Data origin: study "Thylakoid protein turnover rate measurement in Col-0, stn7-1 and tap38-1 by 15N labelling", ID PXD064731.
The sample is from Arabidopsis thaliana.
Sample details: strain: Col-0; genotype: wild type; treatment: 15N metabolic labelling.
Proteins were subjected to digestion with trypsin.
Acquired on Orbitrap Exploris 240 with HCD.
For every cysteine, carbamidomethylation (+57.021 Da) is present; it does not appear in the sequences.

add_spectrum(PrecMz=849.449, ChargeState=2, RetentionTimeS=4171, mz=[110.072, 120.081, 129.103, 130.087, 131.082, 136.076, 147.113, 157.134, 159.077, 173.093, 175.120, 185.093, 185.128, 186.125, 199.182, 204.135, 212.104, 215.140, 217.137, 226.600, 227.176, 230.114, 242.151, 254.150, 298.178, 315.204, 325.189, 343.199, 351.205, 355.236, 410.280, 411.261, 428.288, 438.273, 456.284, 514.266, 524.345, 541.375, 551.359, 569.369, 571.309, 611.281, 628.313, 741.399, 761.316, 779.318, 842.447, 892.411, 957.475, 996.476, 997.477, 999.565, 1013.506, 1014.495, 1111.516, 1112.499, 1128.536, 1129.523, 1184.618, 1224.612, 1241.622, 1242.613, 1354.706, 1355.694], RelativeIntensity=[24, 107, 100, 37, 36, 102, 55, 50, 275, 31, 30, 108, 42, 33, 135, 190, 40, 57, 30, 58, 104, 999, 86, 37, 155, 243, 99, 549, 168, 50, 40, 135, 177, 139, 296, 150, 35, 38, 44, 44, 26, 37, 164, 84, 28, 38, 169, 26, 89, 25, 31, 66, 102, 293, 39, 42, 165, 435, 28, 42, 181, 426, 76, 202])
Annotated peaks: b3+ at 230.114, b4+ at 343.199, y10+ at 1129.523, y11+ at 1242.613, b5+ at 456.284, y9+ at 1014.495, b2+ at 159.077, a4+ at 315.204, y12+ at 1355.694, y2+ at 204.135, a5+ at 428.288, y7+ at 842.447, y3+ at 351.205, y5+ at 628.313, y4+ at 514.266, b5-H2O+ at 438.273, internal-LL-CO at 199.182, immonium F at 120.081, internal-LL at 227.176, immonium Y at 136.076, y1-H2O+ at 129.103, b4-H2O+ at 325.189, internal-GAL at 242.151, internal-TL at 215.140, y1+ at 147.113, internal-GALL at 355.236, internal-AL-CO at 157.134, b6-H2O+ at 551.359, b6+ at 569.369, internal-AL at 185.128, y10-NH3+ at 1112.499, b3-H2O+ at 212.104, y10-H2O+ at 1111.516, a6+ at 541.375, y1-NH3+ at 130.087, y5-NH3+ at 611.281, a2+ at 131.082, y2-H2O+ at 186.125, y9-NH3+ at 997.477, b12+ at 1184.618, y9-H2O+ at 996.476
Match: TGALLLDGN(+0.98)TLNYFGK
Match confidence: high
PTMs: deamidation on N9 | Chemical formula: C77H120N18O25 | Monoisotopic mass: 1696.8672 Da | Cleavages seen: 12 of 15 | Residues whose order the peaks leave open: T1-G2, G8-N9, T10-L11